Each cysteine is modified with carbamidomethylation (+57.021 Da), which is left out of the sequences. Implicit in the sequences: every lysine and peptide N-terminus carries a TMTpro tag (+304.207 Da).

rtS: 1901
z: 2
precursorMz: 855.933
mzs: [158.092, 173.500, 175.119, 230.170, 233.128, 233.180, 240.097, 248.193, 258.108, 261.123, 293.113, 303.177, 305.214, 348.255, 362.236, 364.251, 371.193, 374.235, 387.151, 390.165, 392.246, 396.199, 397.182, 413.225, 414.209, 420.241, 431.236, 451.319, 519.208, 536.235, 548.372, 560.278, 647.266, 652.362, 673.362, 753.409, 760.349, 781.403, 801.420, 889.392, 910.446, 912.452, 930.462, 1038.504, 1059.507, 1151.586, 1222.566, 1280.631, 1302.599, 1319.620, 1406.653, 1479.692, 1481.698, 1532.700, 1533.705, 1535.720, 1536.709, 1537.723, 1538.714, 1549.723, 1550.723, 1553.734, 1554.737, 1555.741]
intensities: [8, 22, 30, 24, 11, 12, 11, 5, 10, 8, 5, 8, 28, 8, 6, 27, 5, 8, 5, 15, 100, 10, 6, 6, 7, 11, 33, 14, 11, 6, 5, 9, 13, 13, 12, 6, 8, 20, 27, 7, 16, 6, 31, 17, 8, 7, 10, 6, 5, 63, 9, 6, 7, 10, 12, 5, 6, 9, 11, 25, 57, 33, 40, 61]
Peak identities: y1 (175.119); y2 (303.177); y3 (431.236); y4 (560.278); y5 (673.362); y6 (801.420); y7 (930.462); y8 (1059.507); y9 (1222.566); y10 (1319.620); b1 (392.246); b3 (652.362); b4 (781.403); b5 (910.446); b6 (1038.504); b7 (1151.586); b8 (1280.631); y1-17 (158.092); y3-18 (413.225); y3-17 (414.209); y7-18 (912.452); y10-17 (1302.599); a1 (364.251); a4 (753.409); int PY-28 (233.128); int EQ-18 (240.097); int EQ (258.108); int PY (261.123); int YE (293.113); int EQL (371.193); int EEQ (387.151); int PYE (390.165); int PYEE (519.208); int PYEEQ (647.266); int PYEEQL (760.349); intact tag (305.214)
Interpretation: SPYEEQLEQQR
Confidence: confident, 99%
Other candidates: -
Mods: only the fixed ones | Elemental formula: C67[13C]7H116N18[15N]2O26 | Monoisotopic mass: 1709.8545 Da | Backbone bonds with an ion: 10 of 10 | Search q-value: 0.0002

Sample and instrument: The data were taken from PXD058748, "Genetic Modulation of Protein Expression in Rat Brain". Species: Rattus norvegicus. Conditions of this sample: material: whole brain. Enzymatic digestion was performed using trypsin. Instrument: Orbitrap Fusion, HCD.